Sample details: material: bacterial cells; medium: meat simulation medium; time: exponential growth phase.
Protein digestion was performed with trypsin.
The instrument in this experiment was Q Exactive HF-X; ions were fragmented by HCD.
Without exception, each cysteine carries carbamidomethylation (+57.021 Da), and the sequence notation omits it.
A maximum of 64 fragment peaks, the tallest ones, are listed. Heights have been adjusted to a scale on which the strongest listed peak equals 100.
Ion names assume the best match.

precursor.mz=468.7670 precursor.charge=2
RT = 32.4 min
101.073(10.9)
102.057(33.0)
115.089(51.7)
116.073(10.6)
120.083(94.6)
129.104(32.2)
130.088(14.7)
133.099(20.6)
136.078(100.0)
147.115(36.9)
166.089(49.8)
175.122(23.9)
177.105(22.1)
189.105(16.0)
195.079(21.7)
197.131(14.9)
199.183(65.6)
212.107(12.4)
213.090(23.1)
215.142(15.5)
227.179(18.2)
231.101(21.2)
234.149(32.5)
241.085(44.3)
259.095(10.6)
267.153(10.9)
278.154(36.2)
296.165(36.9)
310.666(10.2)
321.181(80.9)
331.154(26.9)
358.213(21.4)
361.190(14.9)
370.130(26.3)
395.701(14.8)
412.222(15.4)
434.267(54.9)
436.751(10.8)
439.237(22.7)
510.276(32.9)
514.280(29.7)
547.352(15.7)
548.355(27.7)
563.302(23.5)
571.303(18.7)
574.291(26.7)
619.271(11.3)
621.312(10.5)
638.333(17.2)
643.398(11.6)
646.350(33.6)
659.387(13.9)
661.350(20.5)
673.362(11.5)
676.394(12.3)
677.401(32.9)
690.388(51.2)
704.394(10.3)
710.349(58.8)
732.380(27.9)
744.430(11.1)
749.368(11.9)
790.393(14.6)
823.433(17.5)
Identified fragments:
- immonium E, 102.057
- y1-H2O, 129.104
- y1-NH3, 130.088
- y1, 147.115
- a2, 199.183
- b2, 227.179
- y7++, 412.222
- y6-CH4SO, 646.350
- y6, 710.349
- y7, 823.433
Leading candidate: IIM(+15.99)SESLK
Reliability: highly likely
Competing matches: none
Modified residues: oxidation on M3
Chemical formula: C40H73N9O14S
Calculated mass: 935.4998 Da
Error: +21.0 ppm
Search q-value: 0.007
Neutral mass: 935.519 Da
Probably mixed in: EEEILSSK, charge 2, m/z 467.75; its peaks: y2 234.149, b2 259.095, y3 321.181, y4 434.267, y5 547.352, y6 676.394